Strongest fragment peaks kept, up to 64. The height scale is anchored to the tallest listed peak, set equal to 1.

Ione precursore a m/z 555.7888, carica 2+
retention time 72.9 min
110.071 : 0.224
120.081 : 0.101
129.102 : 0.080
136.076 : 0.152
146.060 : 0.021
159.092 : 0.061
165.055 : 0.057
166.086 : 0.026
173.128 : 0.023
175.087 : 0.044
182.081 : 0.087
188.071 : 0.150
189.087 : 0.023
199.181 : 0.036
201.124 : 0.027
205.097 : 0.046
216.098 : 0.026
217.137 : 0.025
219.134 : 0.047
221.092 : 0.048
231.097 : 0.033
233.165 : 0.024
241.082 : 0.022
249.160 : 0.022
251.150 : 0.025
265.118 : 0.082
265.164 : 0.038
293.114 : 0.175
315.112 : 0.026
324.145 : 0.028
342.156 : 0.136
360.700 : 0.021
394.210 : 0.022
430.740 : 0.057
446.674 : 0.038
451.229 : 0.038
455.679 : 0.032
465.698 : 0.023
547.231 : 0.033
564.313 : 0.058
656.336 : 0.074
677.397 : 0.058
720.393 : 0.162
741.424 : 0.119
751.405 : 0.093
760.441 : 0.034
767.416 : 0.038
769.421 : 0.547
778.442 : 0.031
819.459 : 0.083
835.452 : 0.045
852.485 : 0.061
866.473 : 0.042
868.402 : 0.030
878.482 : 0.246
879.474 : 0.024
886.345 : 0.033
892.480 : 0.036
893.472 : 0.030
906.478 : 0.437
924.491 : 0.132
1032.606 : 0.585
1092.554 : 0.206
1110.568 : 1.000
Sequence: EEGRALLHW (99%)
Chemical formula: C50H75N15O14
Calculated monoisotopic mass: 1109.5618 Da
Mass error: +1.1 ppm
Intensity explained: 50%
From protein: Acyl-CoA-binding domain-containing protein 6 (ACBD6, Q9BR61)
Residues whose order the peaks leave open: G3-L6
Annotation:
m/z 205.097: y1
m/z 342.156: y2
m/z 852.485: y7
m/z 656.336: b6
m/z 769.421: b7
m/z 906.478: b8
m/z 324.145: y2-H2O
m/z 778.442: y6-NH3
m/z 835.452: y7-NH3
m/z 241.082: b2-H2O
m/z 751.405: b7-H2O
m/z 231.097: a2
m/z 741.424: a7
m/z 878.482: a8
m/z 1110.568: precursor
m/z 110.071: imm H
m/z 159.092: imm W

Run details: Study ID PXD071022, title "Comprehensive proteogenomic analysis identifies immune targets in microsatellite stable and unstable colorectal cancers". The sample was prepared from Homo sapiens. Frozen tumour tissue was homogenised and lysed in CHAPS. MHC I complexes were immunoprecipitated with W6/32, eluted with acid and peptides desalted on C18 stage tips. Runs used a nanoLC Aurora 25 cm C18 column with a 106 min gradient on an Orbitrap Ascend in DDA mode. Sample details: material: primary tumor tissue (colon); clinical group: colorectal signet ring cell carcinoma; extract: HLA class I peptides (W6/32 immunoprecipitation). The samples were not digested with a protease. Spectra were acquired on Orbitrap Ascend.